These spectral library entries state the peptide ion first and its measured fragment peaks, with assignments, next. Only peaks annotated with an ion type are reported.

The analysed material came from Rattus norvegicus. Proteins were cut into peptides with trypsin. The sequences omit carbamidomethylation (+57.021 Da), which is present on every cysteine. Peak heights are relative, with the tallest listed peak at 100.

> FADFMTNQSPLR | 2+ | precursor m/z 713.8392
picco 120.081 int. 100 [immonium F],
picco 175.119 int. 13 [y1],
picco 191.118 int. 23 [a2],
picco 219.113 int. 20 [b2],
picco 334.139 int. 44 [b3],
picco 368.230 int. 8 [y3-NH3],
picco 385.256 int. 18 [y3],
picco 472.288 int. 19 [y4],
picco 815.436 int. 63 [y7],
picco 946.476 int. 52 [y8],
picco 1093.540 int. 25 [y9],
picco 1208.572 int. 36 [y10]
Match confidence: good, 90%

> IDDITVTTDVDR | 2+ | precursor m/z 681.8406
picco 175.119 int. 29 [y1],
picco 201.123 int. 26 [a2],
picco 229.118 int. 21 [b2],
picco 330.167 int. 5 [int(DIT)],
picco 344.145 int. 66 [b3],
picco 389.214 int. 19 [y3],
picco 429.235 int. 12 [int(DITV)],
picco 445.191 int. 5 [int(DDIT)],
picco 605.289 int. 13 [y5],
picco 706.335 int. 55 [y6],
picco 805.404 int. 41 [y7],
picco 888.443 int. 6 [y8-H2O],
picco 906.452 int. 100 [y8],
picco 1019.535 int. 16 [y9],
picco 1134.562 int. 21 [y10],
picco 1249.588 int. 11 [y11]
Match confidence: firm, 99%

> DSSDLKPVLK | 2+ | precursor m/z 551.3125
picco 84.081 int. 94 [immonium K-NH3],
picco 86.097 int. 99 [immonium L/I],
picco 129.102 int. 100 [y1-H2O],
picco 130.086 int. 40 [y1-NH3],
picco 147.113 int. 62 [y1],
picco 175.071 int. 54 [a2],
picco 185.056 int. 7 [b2-H2O],
picco 197.128 int. 17 [int(PV)],
picco 203.066 int. 33 [b2],
picco 242.186 int. 14 [y2-H2O],
picco 260.196 int. 30 [y2],
picco 272.088 int. 13 [b3-H2O],
picco 310.213 int. 20 [int(PVL)],
picco 405.126 int. 20 [b4],
picco 438.307 int. 19 [y4-H2O],
picco 450.282 int. 19 [y8++],
picco 456.318 int. 70 [y4],
picco 493.799 int. 20 [y9++],
picco 584.414 int. 21 [y5],
picco 697.500 int. 15 [y6],
picco 812.525 int. 19 [y7],
picco 842.426 int. 13 [b8],
picco 899.556 int. 30 [y8]
Match confidence: firm, 99%